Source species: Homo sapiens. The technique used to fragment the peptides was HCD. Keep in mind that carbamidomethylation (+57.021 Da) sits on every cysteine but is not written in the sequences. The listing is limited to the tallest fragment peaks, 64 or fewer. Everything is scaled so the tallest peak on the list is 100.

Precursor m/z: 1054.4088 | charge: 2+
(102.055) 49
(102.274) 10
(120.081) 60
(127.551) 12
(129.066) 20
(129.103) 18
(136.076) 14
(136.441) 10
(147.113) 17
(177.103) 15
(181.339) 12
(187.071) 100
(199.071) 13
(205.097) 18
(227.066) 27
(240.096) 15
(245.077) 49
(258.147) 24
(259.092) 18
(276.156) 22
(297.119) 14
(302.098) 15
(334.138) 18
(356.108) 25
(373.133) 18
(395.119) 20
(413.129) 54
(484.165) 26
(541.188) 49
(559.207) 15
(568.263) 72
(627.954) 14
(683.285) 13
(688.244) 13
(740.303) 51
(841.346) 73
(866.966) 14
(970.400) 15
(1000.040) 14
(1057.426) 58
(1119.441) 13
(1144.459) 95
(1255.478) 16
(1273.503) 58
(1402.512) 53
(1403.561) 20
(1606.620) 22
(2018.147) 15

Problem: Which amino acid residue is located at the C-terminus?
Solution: Lysine (K)

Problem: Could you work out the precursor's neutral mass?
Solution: 2106.803 Da, i.e. (m/z − 1.00728) × 2.

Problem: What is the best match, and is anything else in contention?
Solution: EDEGAGFEESSETGDYEEK
Match confidence: almost certain, 99%

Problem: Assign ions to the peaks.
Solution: 187.07 -> int. EG | 1144.46 -> y10 | 841.35 -> y7 | 568.26 -> y4 | 120.08 -> immonium F | 1057.43 -> y9 | 1273.50 -> y11 | 413.13 -> b4-H2O | 740.30 -> y6 | 102.06 -> a1 | 541.19 -> b6-H2O | 245.08 -> b2 | 227.07 -> b2-H2O | 484.17 -> b5-H2O | 356.11 -> b3-H2O | 258.15 -> y2-H2O | 1606.62 -> y14 | 276.16 -> y2 | 129.07 -> int. GA | 205.10 -> int. GF | 334.14 -> int. GFE | 259.09 -> int. EE | 129.10 -> y1-H2O | 373.13 -> int. DEGA | 147.11 -> y1 | 1255.48 -> y11-H2O | 970.40 -> y8 | 302.10 -> int. DEG | 559.21 -> b6 | 177.10 -> int. GF-CO | 136.08 -> immonium Y | 688.24 -> b7-H2O | 683.29 -> y5

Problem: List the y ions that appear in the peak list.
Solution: y1, y2, y4, y5, y6, y7, y8, y9, y10, y11 and y14.